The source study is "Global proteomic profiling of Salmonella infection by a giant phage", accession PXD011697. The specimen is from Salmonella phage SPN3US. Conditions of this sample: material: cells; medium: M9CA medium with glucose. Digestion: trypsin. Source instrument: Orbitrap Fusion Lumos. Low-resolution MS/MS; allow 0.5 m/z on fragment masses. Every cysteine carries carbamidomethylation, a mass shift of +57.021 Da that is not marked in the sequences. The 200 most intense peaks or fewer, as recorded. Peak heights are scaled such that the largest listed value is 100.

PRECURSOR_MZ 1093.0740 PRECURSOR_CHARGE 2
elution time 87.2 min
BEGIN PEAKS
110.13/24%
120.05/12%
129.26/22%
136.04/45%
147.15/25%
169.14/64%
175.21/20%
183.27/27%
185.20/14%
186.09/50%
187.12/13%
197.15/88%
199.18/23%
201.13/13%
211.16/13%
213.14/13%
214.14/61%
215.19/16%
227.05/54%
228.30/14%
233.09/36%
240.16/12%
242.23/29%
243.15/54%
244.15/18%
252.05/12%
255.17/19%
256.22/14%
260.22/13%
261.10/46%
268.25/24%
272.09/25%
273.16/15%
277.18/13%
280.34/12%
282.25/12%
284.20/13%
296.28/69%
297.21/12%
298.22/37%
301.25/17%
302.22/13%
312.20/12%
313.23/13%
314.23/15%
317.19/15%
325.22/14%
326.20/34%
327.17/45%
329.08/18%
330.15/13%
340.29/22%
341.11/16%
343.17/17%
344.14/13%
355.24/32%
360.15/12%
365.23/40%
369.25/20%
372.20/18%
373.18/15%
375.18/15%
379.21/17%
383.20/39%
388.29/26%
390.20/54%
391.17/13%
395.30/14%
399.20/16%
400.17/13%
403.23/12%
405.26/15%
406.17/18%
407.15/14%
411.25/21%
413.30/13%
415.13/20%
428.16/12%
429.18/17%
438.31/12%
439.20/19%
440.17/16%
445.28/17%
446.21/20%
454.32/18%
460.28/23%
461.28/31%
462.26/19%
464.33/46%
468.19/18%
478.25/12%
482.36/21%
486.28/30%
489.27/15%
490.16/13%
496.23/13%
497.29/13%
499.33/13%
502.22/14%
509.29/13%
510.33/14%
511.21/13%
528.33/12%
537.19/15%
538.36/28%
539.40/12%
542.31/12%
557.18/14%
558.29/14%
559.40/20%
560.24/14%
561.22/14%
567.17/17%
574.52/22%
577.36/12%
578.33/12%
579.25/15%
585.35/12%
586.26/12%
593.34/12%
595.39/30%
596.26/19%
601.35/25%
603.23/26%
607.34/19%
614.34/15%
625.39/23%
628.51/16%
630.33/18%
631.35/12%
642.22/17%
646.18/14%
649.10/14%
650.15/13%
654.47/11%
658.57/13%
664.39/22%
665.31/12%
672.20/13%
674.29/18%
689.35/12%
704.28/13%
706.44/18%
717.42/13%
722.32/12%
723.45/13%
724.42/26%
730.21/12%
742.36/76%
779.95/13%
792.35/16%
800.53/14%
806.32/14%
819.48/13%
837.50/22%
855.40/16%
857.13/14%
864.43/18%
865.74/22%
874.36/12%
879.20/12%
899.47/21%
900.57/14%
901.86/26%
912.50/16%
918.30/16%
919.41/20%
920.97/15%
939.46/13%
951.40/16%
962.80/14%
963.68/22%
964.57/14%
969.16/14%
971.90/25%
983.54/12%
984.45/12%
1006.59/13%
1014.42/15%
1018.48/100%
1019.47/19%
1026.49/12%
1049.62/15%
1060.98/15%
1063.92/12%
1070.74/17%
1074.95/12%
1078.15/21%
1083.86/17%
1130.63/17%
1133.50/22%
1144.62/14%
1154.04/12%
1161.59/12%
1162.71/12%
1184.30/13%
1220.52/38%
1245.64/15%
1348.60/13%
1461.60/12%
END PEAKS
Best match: LEPVVSVLQSDPEQFEQLK (99%)
PTMs: none | Intensity explained: 16% | Neutral mass: 2184.133 Da | Order not shown by the fragments: L1-E2, P12-E13, F15-E16
Assignments: {"120.05": "imm. F", "147.15": "y1", "243.15": "b2", "260.22": "y2", "312.20": "a3", "340.29": "b3", "388.29": "y3", "411.25": "a4", "439.20": "b4", "510.33": "a5", "538.36": "b5", "539.40": "b5 iso1", "607.34": "b6-H2O", "625.39": "b6", "664.39": "y5", "665.31": "y5 iso1", "706.44": "b7-H2O", "724.42": "b7", "792.35": "y6", "819.48": "b8-H2O", "837.50": "b8", "1018.48": "y8", "1019.47": "y8 iso1", "1133.50": "y9", "1220.52": "y10", "1348.60": "y11", "1461.60": "y12"}